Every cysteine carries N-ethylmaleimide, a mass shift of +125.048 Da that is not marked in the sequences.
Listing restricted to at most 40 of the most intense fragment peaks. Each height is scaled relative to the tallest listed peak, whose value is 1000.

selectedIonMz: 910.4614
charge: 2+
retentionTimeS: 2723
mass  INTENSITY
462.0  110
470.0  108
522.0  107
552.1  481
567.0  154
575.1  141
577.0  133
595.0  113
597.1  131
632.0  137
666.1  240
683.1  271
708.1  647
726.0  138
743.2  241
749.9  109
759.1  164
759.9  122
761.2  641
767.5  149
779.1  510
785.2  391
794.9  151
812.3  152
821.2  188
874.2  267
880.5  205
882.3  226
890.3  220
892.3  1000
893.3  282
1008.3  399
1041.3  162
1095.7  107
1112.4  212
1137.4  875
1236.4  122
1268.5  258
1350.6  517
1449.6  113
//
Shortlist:
  VGDVVNVETQAGVNQYK (99%)
PTMs: none
Formula: C78H126N22O28
Precursor mass error: -1.6 ppm
Explained intensity: 57%
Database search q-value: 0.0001
Observed mass: 1818.908 Da
Residues the ladder does not order: V1-V4, T9-Q10, G12-V13, N14-K17
Annotated peaks: y(10) 1137.4, y(6) 708.1, y(7)-H2O 761.2, y(12) 1350.6, y(7) 779.1, y(4) 552.1, y(9) 1008.3, b(7) 683.1, b(13) 1268.5, b(7)-NH3 666.1, y(8)-NH3 890.3, b(11) 1112.4, b(10) 1041.3, b(6)-NH3 567.0, b(8) 812.3, y(11) 1236.4, y(13) 1449.6, b(5) 470.0

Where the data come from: Digestion of the proteins employed trypsin. The measurements used Orbitrap Fusion Lumos as the mass spectrometer and CID for fragmentation. Low-resolution MS/MS; allow 0.5 m/z on fragment masses.